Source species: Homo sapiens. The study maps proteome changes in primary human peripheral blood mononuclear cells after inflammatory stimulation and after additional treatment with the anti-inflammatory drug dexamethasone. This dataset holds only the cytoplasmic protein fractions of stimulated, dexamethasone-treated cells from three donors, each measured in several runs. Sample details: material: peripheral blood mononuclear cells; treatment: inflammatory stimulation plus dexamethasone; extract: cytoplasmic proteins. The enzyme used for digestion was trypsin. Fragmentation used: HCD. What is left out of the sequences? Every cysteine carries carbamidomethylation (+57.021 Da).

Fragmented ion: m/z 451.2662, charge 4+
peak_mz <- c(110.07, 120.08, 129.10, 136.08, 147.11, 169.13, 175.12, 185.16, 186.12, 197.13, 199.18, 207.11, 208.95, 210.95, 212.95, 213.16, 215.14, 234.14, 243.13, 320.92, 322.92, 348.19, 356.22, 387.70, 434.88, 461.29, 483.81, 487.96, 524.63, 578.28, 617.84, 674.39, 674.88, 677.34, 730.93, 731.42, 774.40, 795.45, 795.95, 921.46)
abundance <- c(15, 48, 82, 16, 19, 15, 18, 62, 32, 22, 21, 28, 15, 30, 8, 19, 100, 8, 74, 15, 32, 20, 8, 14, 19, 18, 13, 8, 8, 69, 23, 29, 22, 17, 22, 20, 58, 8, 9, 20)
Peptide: VLEILGKKFPVTENSK
Certainty: 99%
Not ruled out: nothing close
Mods: none | Formula: C83H140N20O24 | Precursor error: +0.4 ppm | Bonds covered: 10 of 15 | Protein: Nicotinamide phosphoribosyltransferase (NAMPT, P43490) | Residues: 324-339 | Species: Homo sapiens
Marked peaks: {"120.08": "immonium F", "129.10": "y1-18", "147.11": "y1", "169.13": "int(PV-28)", "185.16": "a2", "186.12": "int(GK)", "197.13": "int(PV)", "213.16": "b2", "215.14": "int(LE-28)", "234.14": "y2", "243.13": "int(LE)", "348.19": "y3", "356.22": "int(LEI)", "387.70": "y7^2", "461.29": "int(GKKF)", "578.28": "y5", "617.84": "y11^2", "677.34": "y6", "730.93": "y13^2", "774.40": "y7", "795.45": "y14^2", "795.95": "y14^2 isotope", "921.46": "y8"}